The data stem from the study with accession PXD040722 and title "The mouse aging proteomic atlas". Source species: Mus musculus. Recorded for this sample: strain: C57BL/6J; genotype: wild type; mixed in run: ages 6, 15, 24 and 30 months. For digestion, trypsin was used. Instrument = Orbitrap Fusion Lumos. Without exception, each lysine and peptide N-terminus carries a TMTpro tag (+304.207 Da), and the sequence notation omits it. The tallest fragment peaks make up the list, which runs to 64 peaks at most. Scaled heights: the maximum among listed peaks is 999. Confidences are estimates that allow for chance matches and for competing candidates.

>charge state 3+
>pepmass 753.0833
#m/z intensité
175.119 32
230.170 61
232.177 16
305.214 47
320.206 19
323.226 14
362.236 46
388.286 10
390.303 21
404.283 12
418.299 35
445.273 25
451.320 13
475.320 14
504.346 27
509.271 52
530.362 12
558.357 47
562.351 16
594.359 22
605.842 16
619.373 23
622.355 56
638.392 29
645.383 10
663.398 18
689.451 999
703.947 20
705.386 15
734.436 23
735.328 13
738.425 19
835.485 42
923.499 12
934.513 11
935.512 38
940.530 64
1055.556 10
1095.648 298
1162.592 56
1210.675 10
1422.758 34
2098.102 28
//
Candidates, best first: {"LGSTATPDDPYEVKR": "99%"}
Modified residues: only the fixed ones; Precursor error: +1.5 ppm; Explained intensity: 28%; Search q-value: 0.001; Observed mass: 2256.228 Da; Cleavage: one end was not made by the enzyme
Fragment annotation: 175.119 -> y1, 1095.648 -> y6, 1210.675 -> y7, 605.842 -> y7^2, 1422.758 -> y9, 418.299 -> b1, 475.320 -> b2, 562.351 -> b3, 663.398 -> b4, 734.436 -> b5, 835.485 -> b6, 1162.592 -> b9, 645.383 -> b4-18, 390.303 -> a1, 305.214 -> tag ion